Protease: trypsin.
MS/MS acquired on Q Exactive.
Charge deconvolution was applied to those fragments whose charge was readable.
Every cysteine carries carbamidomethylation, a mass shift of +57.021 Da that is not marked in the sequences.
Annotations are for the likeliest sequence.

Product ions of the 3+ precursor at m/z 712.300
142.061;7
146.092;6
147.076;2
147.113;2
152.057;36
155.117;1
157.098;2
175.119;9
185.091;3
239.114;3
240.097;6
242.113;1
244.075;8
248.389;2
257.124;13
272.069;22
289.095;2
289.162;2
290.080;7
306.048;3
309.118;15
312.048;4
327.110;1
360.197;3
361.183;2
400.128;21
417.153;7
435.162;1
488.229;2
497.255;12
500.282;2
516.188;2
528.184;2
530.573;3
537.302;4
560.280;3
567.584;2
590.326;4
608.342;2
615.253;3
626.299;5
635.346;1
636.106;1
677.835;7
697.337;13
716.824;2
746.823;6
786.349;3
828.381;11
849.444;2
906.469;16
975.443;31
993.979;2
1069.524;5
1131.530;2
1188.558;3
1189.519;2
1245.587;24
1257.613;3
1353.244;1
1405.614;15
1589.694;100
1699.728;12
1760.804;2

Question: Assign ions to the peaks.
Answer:
- y1+ +R, 175.119
- y2+ +N, 289.162
- y3+ +A, 360.197
- y4+ +H, 497.255
- y5+ +Q(+0.98), 626.299
- y6+ +A, 697.337
- y7+ +M, 828.381
- y8+ +F, 975.443
- y8++, 488.229
- y10+ +GV, 1131.530
- y11+ +G, 1188.558
- y12+ +G, 1245.587
- y13+ +C, 1405.614
- y14++ +S, 746.823
- y15+ +P, 1589.694
- b2+ +EC, 290.080
- y15-H2O++, 786.349
- y16-H2O+, 1699.728
- b2-H2O+, 272.069
- b3-H2O+, 400.128
- b4-H2O+, 528.184
- GV internal, 157.098
- PS internal, 185.091
- QQ internal, 257.124
- CQ internal, 289.095
- CQQ internal, 417.153
- PSCGGG internal, 516.188

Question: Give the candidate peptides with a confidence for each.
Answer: ECQQPSCGGGVFMAQ(+0.98)HANR
How sure: 99%

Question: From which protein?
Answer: Ubiquitin-like protein 1-ribosomal protein eS31 fusion protein (rps-27A, P37165), residues 114 to 132.

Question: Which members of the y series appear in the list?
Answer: y1, y2, y3, y4, y5, y6, y7, y8, y10, y11, y12, y13, y14 and y15.

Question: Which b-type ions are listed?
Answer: b2.

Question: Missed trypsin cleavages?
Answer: Missed cleavages: none.